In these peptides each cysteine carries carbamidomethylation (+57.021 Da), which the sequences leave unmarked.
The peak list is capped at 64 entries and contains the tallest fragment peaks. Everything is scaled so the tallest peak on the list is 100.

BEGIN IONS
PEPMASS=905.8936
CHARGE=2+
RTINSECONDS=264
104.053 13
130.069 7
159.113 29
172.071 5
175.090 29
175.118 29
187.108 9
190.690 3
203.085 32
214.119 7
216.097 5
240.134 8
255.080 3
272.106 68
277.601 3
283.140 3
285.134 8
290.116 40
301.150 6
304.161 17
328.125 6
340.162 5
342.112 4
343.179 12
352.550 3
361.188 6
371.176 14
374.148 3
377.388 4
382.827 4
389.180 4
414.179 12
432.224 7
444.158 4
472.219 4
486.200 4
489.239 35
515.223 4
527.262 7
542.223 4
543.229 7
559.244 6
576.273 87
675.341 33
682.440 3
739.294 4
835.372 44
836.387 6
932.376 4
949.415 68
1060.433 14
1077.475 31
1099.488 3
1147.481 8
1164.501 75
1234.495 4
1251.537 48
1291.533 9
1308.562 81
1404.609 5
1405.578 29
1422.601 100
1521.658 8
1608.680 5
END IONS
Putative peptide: MASVNGSSQNCVSGQER (confidence 0.99)
Modified residues: only the fixed ones
Monoisotopic mass: 1809.7734 Da
Mass error: -0.4 ppm
Cleavages seen: 15 of 16
Precursor neutral mass: 1809.773 Da
Order not shown by the fragments: M1-A2
Fragment annotation: imm. M at 104.05; int. SV-CO at 159.11; int. NG at 172.07; a2 at 175.09; y1 at 175.12; int. SV at 187.11; b2 at 203.09; int. VN at 214.12; int. SQ at 216.10; b3-H2O at 272.11; int. SVN-H2O at 283.14; b3 at 290.12; int. SVN at 301.15; y2 at 304.16; a4 at 361.19; b4-H2O at 371.18; int. NCV at 374.15; b4 at 389.18; y3 at 432.22; y4-NH3 at 472.22; b5-NH3 at 486.20; y4 at 489.24; y5-NH3 at 559.24; y5 at 576.27; y6 at 675.34; y7 at 835.37; y8 at 949.42; y9 at 1077.48; y10-NH3 at 1147.48; y10 at 1164.50; y11 at 1251.54; y12-NH3 at 1291.53; y12 at 1308.56; y13-NH3 at 1405.58; y13 at 1422.60; y14 at 1521.66

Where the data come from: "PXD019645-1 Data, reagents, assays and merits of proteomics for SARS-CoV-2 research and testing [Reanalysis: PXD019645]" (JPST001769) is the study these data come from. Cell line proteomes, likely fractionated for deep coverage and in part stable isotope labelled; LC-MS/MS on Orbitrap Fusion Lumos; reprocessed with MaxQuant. Protein cleavage by trypsin. Data were collected on Orbitrap Fusion Lumos.